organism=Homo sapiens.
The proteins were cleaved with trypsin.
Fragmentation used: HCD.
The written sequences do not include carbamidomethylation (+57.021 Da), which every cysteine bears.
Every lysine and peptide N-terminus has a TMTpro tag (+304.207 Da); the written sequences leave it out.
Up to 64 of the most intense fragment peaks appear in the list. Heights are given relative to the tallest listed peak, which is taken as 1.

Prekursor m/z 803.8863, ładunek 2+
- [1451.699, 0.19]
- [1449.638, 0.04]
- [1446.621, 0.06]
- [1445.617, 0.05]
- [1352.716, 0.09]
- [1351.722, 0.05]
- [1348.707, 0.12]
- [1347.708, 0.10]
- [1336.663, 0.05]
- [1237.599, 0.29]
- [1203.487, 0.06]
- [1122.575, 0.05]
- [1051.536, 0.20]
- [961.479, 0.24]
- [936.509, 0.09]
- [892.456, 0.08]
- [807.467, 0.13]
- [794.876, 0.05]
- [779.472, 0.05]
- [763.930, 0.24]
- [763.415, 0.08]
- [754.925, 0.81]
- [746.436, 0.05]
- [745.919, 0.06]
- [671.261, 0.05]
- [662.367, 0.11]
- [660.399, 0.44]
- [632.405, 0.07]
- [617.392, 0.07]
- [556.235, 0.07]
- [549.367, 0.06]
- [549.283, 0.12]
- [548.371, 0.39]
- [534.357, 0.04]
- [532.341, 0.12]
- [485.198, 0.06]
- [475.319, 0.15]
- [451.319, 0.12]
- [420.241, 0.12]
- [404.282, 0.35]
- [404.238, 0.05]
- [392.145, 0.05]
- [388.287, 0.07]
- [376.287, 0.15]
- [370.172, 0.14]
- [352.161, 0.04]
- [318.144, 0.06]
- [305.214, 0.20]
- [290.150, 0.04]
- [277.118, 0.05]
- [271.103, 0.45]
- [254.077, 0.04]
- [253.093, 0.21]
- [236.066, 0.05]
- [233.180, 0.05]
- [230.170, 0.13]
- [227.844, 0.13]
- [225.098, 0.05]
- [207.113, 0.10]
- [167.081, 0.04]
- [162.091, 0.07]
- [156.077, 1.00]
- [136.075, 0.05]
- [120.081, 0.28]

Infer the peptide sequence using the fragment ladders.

The neutral mass calculated from the precursor m/z 803.8863 and charge 2+ is 1605.758 Da.

y series, read from the C-terminus, starting from water plus a proton (19.018):
y1 156.077: +137.059 = H
y2 271.103: +115.026 = D
y3 370.172: +99.069 = V
y4 485.198: +115.026 = D
y5 556.235: +71.037 = A
y6 671.261: +115.026 = D
y? 1203.487: +532.226 = residues left unassigned
End of the y ladder to MH+: 403.28 = V with the terminal +304.21

Reading from the N-terminal end, the b series starts at a proton (1.007):
b1 404.282: +403.275 = V with the terminal +304.21
b2 475.319: +71.037 = A
b3 532.341: +57.022 = G
b4 660.399: +128.058 = Q
b5 807.467: +147.068 = F
b6 936.509: +129.042 = E
b7 1051.536: +115.027 = D
b8 1122.575: +71.039 = A
b9 1237.599: +115.024 = D
b10 1336.663: +99.064 = V
b11 1451.699: +115.036 = D
Step from the final b ion to the whole peptide (MH+ - H2O): 137.06 = H

Peptide match VAGQFEDADVDH; calc. mass 1605.760 Da.

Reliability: 99%
Fragment ions: 120.08 (Imm-F); 156.08 (y(1)); 253.09 (y(2)-H2O); 271.10 (y(2)); 277.12 (internal FE); 305.21 (intact tag); 352.16 (y(3)-H2O); 370.17 (y(3)); 376.29 (a(1)); 392.15 (internal FED); 404.28 (b(1)); 475.32 (b(2)); 485.20 (y(4)); 532.34 (b(3)); 556.24 (y(5)); 632.41 (a(4)); 660.40 (b(4)); 671.26 (y(6)); 779.47 (a(5)); 794.88 (parent-H2O++); 807.47 (b(5)); 936.51 (b(6)); 1051.54 (b(7)); 1122.58 (b(8)); 1203.49 (y(11)); 1237.60 (b(9)); 1336.66 (b(10)); 1451.70 (b(11))